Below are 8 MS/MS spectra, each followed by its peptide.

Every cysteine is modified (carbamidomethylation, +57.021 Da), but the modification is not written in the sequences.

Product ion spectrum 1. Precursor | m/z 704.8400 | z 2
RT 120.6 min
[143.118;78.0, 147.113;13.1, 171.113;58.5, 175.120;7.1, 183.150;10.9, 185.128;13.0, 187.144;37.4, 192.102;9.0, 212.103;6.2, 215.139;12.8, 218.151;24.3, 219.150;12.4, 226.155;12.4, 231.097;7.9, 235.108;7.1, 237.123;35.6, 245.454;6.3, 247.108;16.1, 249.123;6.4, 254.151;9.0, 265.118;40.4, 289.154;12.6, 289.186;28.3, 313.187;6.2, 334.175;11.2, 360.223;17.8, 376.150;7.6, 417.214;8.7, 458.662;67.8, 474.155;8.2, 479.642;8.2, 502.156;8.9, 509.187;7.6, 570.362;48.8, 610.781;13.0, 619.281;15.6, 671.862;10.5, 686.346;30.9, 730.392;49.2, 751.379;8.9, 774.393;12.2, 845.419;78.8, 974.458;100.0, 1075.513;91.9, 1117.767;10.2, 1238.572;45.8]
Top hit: AVYTQ[Deamidated]DCPLAAAK, near certain
Error: -3.5 ppm; Protein: Alanine--tRNA ligase, cytoplasmic (AARS1, P49588); Protein positions: 665-677
Peaks accounted for:
y9	974.458
y10	1075.513
y8	845.419
a2	143.118
b2	171.113
y7	730.392
y6	570.362
y11	1238.572
internal-YT	265.118
internal-YT-CO	237.123
y3	289.186
y2	218.151
y4	360.223
internal-YT-H2O	247.108
y1	147.113
y11-H2O^2+	610.781
internal-LA	185.128
b3	334.175
internal-Q[Deamidated]DCP	502.156
b4-H2O	417.214
internal-TQ[Deamidated]	231.097
internal-YTQ[Deamidated]D	509.187

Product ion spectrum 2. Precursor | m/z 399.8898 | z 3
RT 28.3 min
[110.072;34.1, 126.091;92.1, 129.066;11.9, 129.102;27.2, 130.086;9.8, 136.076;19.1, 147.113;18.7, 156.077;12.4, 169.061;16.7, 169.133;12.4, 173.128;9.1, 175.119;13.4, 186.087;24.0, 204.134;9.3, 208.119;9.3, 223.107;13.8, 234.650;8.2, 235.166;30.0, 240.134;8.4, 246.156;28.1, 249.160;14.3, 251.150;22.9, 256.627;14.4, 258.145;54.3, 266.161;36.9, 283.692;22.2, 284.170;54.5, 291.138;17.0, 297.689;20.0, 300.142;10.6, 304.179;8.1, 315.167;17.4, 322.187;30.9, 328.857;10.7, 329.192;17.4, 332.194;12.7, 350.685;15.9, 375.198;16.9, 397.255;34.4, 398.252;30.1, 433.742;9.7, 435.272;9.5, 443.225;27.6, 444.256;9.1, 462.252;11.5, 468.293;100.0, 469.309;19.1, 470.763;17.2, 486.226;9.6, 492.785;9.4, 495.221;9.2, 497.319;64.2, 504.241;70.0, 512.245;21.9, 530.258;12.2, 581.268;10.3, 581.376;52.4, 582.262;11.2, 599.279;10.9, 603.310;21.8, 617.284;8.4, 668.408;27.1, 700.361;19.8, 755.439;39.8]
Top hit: [Acetyl]-SKGQSSLALHK, near certain
Error: -3.1 ppm; Protein: Ras-related protein Ral-B (RALB, P11234); Protein positions: 6-16
Peaks accounted for:
y4	468.293
y2	284.170
b2	258.145
y5	581.376
y7	755.439
y2-H2O	266.161
y3	397.255
immonium H	110.072
internal-ALH	322.187
b4	443.225
y1-H2O	129.102
y6	668.408
internal-GQ	186.087
internal-LH	251.150
b5-H2O	512.245
y1	147.113
b3	315.167
y9^2+	470.763
b5-H2O^2+	256.627
b5	530.258
y9-NH3^2+	462.252
b6-H2O	599.279
b6-H2O^2+	300.142
y1-NH3	130.086
y8-NH3^2+	433.742
internal-LALH	435.272
b6	617.284
b2-H2O	240.134
y4^2+	234.650

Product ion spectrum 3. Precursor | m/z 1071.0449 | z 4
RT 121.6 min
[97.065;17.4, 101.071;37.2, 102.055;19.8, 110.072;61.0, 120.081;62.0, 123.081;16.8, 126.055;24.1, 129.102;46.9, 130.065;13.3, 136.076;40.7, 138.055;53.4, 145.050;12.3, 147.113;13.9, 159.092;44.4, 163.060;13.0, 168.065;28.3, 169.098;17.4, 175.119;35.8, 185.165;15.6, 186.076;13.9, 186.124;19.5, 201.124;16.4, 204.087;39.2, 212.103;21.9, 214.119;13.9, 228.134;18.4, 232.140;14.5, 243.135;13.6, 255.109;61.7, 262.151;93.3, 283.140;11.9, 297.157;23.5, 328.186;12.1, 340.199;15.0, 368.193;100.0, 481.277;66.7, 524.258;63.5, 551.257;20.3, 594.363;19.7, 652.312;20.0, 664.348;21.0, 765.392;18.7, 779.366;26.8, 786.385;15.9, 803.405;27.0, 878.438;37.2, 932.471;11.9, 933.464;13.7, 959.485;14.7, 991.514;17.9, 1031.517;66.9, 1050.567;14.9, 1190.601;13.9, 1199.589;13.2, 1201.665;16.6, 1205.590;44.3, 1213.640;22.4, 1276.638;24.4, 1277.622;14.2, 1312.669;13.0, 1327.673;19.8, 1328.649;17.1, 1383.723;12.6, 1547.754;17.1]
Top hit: RALEAFDLDPAQWGVNVQPYSGSPANLAVYTALLQPHDR as its M+1 isotope, very likely
Protein: Serine hydroxymethyltransferase, mitochondrial (SHMT2, P34897); Protein positions: 122-160
Peaks accounted for:
b5-H2O^2+	262.151
b9	1031.517
y4	524.258
immonium F	120.081
immonium H	110.072
immonium W	159.092
immonium Y	136.076
immonium Q	101.071
y1	175.119
b7	803.405
internal-PAQ	297.157
y10	1213.640
b12^2+	664.348
y5	652.312
b12	1327.673
immonium E	102.055
y6	765.392
b7-NH3	786.385
y9	1050.567
y22-H2O^2+	1190.601
b17-NH3^2+	933.464
b11	1199.589
y12	1383.723
internal-PAN	283.140

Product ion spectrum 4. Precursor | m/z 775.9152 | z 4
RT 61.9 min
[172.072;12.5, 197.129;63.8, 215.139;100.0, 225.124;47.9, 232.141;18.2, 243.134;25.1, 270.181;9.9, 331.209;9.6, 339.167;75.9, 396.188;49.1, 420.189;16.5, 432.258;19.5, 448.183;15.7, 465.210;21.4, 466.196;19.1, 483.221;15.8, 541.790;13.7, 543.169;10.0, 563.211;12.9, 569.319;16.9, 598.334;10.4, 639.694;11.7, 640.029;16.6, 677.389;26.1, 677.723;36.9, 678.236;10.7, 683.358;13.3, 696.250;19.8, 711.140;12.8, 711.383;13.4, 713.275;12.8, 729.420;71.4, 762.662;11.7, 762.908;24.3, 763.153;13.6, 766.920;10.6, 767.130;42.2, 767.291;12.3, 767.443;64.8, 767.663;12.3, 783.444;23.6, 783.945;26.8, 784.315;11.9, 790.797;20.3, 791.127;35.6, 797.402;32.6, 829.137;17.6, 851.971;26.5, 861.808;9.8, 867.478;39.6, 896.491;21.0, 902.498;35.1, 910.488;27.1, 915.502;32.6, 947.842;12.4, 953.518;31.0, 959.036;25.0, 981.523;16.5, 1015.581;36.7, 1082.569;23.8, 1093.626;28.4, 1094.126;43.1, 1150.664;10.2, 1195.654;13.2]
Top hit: ELNGSDDALGVLITHGTLVITALNNHTVGR, near certain
Error: +0.1 ppm; Protein: Brother of CDO (BOC, Q9BWV1); Protein positions: 74-103
Peaks accounted for:
a2	215.139
b3-H2O	339.167
y21^3+	729.420
b4-H2O	396.188
b2-H2O	225.124
y21^2+ M+1	1094.126
y25^3+	867.478
y19^3+ M+1	677.723
y19^2+	1015.581
y23^3+ M+1	791.127
y17^2+	902.498
y7	797.402
y27^3+	915.502
y21^2+	1093.626
y8	910.488
y15^2+ M+1	783.945
y16^2+	851.971
y19^3+	677.389
b2	243.134
y18^2+	959.036
y10	1082.569
y15^2+	783.444
y26^3+	896.491
y23^3+	790.797
y4	432.258
y2	232.141
y24^3+	829.137
y5	569.319
y18^3+ M+1	640.029
y9	981.523
b5-H2O	483.221
y10^2+	541.790
y6	683.358
y11	1195.654
b7-H2O	713.275
internal-NG	172.072
b8-H2O	784.315
y18^3+	639.694
y11^2+	598.334
internal-LGV	270.181
y3	331.209

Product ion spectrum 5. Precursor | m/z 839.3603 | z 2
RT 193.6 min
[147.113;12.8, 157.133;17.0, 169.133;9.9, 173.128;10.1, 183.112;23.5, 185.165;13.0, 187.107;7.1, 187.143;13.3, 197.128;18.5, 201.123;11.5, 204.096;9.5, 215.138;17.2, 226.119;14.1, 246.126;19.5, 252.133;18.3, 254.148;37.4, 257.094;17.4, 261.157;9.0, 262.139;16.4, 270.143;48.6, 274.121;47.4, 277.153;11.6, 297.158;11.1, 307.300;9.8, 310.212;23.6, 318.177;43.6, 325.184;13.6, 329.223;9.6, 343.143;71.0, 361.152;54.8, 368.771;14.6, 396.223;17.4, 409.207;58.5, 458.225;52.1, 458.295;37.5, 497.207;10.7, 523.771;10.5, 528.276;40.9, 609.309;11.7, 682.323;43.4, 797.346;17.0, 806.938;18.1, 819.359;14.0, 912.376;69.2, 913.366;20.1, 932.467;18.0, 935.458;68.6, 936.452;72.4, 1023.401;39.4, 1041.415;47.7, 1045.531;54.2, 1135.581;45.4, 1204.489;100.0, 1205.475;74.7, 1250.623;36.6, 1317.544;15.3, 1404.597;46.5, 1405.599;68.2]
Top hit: LCSLYEN[Deamidated]DCIFDK, near certain
Error: -0.1 ppm
Peaks accounted for:
y9	1204.489
b3-H2O	343.143
y7	912.376
y11 M+1	1405.599
y3	409.207
b3	361.152
y8	1041.415
b2	274.121
y11	1404.597
y5	682.323
y8-H2O	1023.401
a2	246.126
y6	797.346
y2	262.139
y1	147.113

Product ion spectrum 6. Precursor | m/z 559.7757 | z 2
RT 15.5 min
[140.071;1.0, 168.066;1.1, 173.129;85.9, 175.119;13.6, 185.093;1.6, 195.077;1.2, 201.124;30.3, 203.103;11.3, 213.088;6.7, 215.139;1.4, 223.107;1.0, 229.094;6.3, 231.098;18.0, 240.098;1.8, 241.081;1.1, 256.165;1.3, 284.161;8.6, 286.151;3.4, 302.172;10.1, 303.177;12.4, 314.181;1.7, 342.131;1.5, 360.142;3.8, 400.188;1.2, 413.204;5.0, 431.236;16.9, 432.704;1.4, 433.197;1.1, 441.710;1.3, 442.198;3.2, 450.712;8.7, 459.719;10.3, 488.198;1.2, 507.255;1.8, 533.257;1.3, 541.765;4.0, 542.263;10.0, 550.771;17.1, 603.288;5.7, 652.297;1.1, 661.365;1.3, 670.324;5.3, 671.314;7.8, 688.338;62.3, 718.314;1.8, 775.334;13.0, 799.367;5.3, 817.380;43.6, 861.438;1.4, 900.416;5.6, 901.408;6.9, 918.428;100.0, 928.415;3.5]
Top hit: SLTEEQQQR, near certain
Error: +0.4 ppm; Protein: TIMELESS-interacting protein (TIPIN, Q9BVW5); Protein positions: 194-202
Peaks accounted for:
y7	918.428
a2	173.129
y5	688.338
y6	817.380
b2	201.124
internal-TE	231.098
prec-H2O^2+	550.771
y3	431.236
y1	175.119
y2	303.177
internal-TE-CO	203.103
y7^2+	459.719
b3	302.172
y4-NH3	542.263
y7-H2O^2+	450.712
b3-H2O	284.161
y5-NH3	671.314
y7-NH3	901.408
internal-TE-H2O	213.088
y7-H2O	900.416
y5-H2O	670.324
y6-H2O	799.367
b4-H2O	413.204
internal-TEE	360.142
y2-NH3	286.151
y8-H2O^2+	507.255
internal-TEE-H2O	342.131
internal-LT	215.139
internal-TEEQ	488.198
y6-H2O^2+	400.188

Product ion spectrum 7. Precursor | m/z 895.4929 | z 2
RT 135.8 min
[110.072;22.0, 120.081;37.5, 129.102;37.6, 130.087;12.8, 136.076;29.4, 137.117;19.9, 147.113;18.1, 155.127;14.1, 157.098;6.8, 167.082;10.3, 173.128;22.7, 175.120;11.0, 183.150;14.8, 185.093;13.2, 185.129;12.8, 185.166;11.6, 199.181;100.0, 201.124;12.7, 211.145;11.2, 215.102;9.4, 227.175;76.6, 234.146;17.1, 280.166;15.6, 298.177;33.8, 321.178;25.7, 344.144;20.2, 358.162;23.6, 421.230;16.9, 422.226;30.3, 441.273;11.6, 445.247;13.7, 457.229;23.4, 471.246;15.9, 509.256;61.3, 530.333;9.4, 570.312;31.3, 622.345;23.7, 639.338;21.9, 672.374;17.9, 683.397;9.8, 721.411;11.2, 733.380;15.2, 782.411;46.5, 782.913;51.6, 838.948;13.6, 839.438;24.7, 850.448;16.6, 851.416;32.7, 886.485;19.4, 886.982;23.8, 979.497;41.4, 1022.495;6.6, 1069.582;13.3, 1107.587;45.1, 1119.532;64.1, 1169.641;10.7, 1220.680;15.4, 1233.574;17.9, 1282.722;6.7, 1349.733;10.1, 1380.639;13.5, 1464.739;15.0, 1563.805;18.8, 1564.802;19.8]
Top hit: IIVDELKQ[Deamidated]EVISTSSK, near certain
Error: -0.5 ppm; Protein: Small ribosomal subunit protein RACK1 (RACK1, P63244); Protein positions: 265-280
Peaks accounted for:
a2	199.181
b2	227.175
y5	509.256
y14^2+ M+1	782.913
y14^2+	782.411
y10	1107.587
y9	979.497
y1-H2O	129.102
b5	570.312
y4	422.226
y3	321.178
prec-NH3^2+	886.982
y6	622.345
internal-DEL	358.162
internal-IVDE	457.229
internal-IS-CO	173.128
internal-VDE	344.144
y14 M+1	1564.802
prec-H2O^2+	886.485
y14	1563.805
y1	147.113
y2	234.146
y8	850.448
internal-Q[Deamidated]EVI	471.246
y11	1220.680
y13	1464.739
y15^2+	838.948
b9	1069.582
y1-NH3	130.087
internal-IS	201.124
b4	441.273
y7	721.411
y12	1349.733
b6	683.397
internal-VD	215.102

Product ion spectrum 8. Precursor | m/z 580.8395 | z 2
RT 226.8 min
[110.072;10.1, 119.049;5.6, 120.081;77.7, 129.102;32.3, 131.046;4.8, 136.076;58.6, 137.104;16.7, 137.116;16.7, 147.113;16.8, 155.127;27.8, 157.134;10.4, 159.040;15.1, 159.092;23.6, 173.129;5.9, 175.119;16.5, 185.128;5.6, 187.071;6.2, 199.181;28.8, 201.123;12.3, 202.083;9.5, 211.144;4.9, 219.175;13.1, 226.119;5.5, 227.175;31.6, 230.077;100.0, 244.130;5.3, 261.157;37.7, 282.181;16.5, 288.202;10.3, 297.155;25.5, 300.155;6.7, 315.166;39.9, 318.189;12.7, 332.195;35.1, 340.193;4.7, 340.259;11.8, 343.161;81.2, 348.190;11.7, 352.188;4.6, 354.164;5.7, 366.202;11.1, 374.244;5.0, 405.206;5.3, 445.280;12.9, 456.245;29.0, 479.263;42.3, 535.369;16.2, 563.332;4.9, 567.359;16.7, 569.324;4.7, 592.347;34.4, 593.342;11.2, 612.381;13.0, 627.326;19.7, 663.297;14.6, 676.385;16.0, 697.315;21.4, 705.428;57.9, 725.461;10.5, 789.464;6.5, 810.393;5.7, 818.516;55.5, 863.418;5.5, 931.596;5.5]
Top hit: [Carbamyl]-DAIILIFANK, very likely; else [Carbamyl]-DALLLIFANK, long shot
Mass alone cannot separate the I and L versions.
Error: +3.7 ppm
Peaks accounted for for the leading candidate:
b2	230.077
b3	343.161
immonium F	120.081
y6	705.428
y7	818.516
y4	479.263
a3	315.166
y2	261.157
y3	332.195
y5	592.347
y1-H2O	129.102
internal-II	227.175
b4	456.245
internal-II-CO	199.181
y1	147.113
b1	159.040
internal-LIFA	445.280
internal-IIL	340.259
internal-AI-CO	157.134
a2	202.083
internal-AI	185.128
y8	931.596
y2-NH3	244.130
internal-LIF	374.244
a1	131.046
b5	569.324

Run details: Organism: Homo sapiens. Protease used: trypsin. Acquired with HCD fragmentation.